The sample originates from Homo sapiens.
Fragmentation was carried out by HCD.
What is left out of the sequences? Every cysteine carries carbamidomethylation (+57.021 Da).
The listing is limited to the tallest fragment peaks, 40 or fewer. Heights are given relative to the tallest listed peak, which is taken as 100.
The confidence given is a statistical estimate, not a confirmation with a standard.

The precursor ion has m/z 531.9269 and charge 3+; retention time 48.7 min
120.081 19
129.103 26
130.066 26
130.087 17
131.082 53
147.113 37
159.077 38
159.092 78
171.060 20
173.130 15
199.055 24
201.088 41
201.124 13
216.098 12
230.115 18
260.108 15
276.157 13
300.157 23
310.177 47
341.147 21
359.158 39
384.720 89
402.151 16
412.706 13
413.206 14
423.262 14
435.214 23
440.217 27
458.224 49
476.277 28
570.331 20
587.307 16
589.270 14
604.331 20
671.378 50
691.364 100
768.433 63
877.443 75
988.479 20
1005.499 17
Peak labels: 129.103 = y1-18 | 130.066 = y2-17^2 | 130.087 = y1-17 | 131.082 = a2 | 147.113 = y1 | 159.077 = b2 | 159.092 = imm. W | 173.130 = internal-SL-28 | 201.088 = internal-AE | 201.124 = internal-SL | 216.098 = internal-SQ | 230.115 = b3 | 260.108 = internal-MQ | 276.157 = y2 | 300.157 = internal-AEV | 341.147 = b4-18 | 359.158 = b4 | 440.217 = b5-18 | 458.224 = b5 | 476.277 = y4 | 587.307 = y5-17 | 589.270 = b6 | 604.331 = y5 | 691.364 = y6 | 877.443 = y7 | 988.479 = y8-17 | 1005.499 = y8
Proposed sequence: SAAEVMQWSQSLEK
Confidence: high, 99%
Modified residues: none
Monoisotopic mass: 1592.7505 Da
Explained intensity: 67%
Bond coverage: 11 of 13
Protein match: Regulator of G-protein signaling 1 (RGS1, Q08116)
Species: Homo sapiens
Precursor neutral mass: 1592.759 Da
Residues the ladder does not order: S1-A2, S11-L12